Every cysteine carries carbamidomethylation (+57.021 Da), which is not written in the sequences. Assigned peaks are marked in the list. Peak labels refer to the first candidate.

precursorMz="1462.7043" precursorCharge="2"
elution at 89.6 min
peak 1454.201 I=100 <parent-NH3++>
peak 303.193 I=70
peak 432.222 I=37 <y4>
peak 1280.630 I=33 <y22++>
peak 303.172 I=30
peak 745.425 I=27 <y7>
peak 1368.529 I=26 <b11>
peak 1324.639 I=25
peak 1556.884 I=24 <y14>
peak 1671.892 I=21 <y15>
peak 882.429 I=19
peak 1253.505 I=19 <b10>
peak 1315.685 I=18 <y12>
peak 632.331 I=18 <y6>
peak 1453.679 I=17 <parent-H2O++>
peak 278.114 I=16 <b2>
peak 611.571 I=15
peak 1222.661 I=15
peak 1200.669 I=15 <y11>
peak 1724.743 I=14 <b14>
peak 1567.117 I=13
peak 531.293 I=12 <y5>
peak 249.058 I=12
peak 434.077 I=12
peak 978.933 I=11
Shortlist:
- NYSPYYNTIDDLKDQIVDLTVGNNK and a sodium ion in place of a proton (+21.982 Da), position not fixed by the fragments [0.40]
Precursor neutral mass: 2923.394 Da

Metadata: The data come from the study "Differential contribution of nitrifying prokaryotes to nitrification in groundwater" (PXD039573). The sample derives from Escherichia coli. Sample conditions: material: groundwater filter biomass (0.2 µm); setting: karstic carbonate rock aquifer groundwater; extract: phenol-chloroform protein extract, in-gel tryptic digest. Proteins were proteolysed with trypsin. MS instrument: Q Exactive HF | fragmentation: HCD.